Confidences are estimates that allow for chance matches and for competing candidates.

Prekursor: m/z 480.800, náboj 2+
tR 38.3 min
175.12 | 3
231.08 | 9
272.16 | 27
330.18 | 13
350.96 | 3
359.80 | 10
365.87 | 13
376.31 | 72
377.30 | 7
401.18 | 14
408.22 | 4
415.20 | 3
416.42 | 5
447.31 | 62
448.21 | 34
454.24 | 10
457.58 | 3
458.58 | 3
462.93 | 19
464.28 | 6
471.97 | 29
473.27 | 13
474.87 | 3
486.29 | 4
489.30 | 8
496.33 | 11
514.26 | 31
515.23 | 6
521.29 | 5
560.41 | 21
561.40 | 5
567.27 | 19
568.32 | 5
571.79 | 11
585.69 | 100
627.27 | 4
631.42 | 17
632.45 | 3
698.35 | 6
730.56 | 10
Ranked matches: {"TEVALAK(+229.16)": 0.98}
Modified residues: a TMT 6/10/11-plex tag on K7; Share of listed intensity explained: 55%; Backbone bonds with an ion: 5 of 6; Protein match: Microtubule-associated protein 4 (MAP4, P27816); Organism: Homo sapiens
Annotation: 376.31 y1, 447.31 y2, 514.26 b5, 471.97 prec-H2O²⁺, 560.41 y3, 567.27 b6-H2O, 631.42 y4, 401.18 b4, 330.18 b3, 365.87 y5²⁺, 496.33 b5-H2O, 730.56 y5, 231.08 b2, 377.30 y1+i, 515.23 b5+i, 561.40 y3+i, 486.29 a5, 632.45 y4+i

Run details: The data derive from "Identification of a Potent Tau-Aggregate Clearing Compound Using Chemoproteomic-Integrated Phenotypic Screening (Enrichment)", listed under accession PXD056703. The sample was prepared from Homo sapiens. Experimental condition: strain: SH-SY5Y; material: cell lysate; extract: streptavidin enrichment of probe-labelled proteins. Peptides were produced with trypsin as the protease. Mass spectrometer: Orbitrap Fusion Lumos. Fragmentation method: CID. Fragment tolerance: 0.5 m/z.